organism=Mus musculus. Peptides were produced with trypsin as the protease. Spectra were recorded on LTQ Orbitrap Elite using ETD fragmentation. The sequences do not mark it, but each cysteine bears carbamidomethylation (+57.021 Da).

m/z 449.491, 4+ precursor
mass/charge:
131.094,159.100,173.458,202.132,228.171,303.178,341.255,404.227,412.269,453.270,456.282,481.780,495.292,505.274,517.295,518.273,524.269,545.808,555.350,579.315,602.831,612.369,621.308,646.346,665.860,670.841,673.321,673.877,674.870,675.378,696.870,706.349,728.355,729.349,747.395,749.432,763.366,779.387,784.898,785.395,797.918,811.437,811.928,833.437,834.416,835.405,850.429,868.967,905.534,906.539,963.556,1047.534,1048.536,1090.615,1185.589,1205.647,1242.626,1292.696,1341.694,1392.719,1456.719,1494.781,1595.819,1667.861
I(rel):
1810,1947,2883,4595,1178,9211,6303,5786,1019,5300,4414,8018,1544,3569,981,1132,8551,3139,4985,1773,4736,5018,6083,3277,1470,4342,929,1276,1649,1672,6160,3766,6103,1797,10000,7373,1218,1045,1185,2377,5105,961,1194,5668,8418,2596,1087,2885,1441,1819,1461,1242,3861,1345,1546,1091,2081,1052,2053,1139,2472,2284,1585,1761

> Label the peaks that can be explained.
131.094 -> z1; 202.132 -> z2; 228.171 -> c2; 303.178 -> z3; 341.255 -> c3; 404.227 -> z4; 453.270 -> c8 2+; 456.282 -> c4; 481.780 -> c9 2+; 505.274 -> z5; 517.295 -> c10 2+; 524.269 -> z11 2+; 545.808 -> c11 2+; 555.350 -> c5; 602.831 -> c12 2+; 612.369 -> c6; 621.308 -> z13 2+; 646.346 -> c13 2+; 670.841 -> z14 2+; 696.870 -> c14 2+; 706.349 -> z7; 728.355 -> z15 2+; 747.395 -> c15 2+; 749.432 -> c7; 763.366 -> z8; 779.387 -> y8; 784.898 -> z16 2+; 797.918 -> c16 2+; 833.437 -> c17 2+; 834.416 -> z9; 850.429 -> y9; 905.534 -> c8; 1047.534 -> z11; 1048.536 -> z11+H; 1090.615 -> c11; 1242.626 -> z13+H; 1341.694 -> z14+H; 1456.719 -> z15+H

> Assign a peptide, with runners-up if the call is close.
IPLDVGHRGAGNSTTTAK, 99%

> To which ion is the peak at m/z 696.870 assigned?
m/z 696.870 represents c14 2+, namely the first 14 residues (IPLDVGHRGAGNST), charge 2+.